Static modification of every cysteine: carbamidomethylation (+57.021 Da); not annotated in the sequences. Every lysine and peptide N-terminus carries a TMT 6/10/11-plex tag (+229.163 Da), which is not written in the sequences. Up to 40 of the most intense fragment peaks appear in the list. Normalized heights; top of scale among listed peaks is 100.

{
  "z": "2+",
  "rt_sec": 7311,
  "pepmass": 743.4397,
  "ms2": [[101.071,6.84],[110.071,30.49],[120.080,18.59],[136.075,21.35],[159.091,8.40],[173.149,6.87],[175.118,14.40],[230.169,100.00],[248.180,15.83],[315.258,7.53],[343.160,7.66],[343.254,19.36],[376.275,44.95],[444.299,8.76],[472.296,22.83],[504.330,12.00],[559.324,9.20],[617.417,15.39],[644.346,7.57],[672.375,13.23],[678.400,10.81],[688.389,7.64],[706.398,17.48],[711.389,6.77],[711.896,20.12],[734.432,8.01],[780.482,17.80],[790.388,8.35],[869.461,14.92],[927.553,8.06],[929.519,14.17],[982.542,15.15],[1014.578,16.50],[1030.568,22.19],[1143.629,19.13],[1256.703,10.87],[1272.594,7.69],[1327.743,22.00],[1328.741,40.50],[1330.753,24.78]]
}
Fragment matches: imm(Q) = 101.07, imm(F) = 120.08, imm(Y) = 136.08, whole tag = 230.17, a1 = 315.26, b1 = 343.25, y1 = 376.28, a2 = 444.30, b2 = 472.30, y2 = 504.33, b3 = 559.32, y3 = 617.42, a4 = 678.40, b4-H2O = 688.39, b4 = 706.40, p-H2O²⁺ = 734.43, y4 = 780.48, b5 = 869.46, y5 = 927.55, b6 = 982.54, y6 = 1014.58, y7 = 1143.63
Top candidate: LESFYLQK (99%)
Modified residues: only the fixed ones | Chemical formula: C65[13C]8H114N12[15N]2O18 | Error: +0.3 ppm | Species: Felis catus

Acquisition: The sample was taken from Felis catus. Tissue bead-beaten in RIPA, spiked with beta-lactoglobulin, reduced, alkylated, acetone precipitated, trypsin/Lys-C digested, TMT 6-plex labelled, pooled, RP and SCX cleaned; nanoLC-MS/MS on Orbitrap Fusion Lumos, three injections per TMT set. Protease: trypsin. Instrument for these spectra: Orbitrap Fusion Lumos.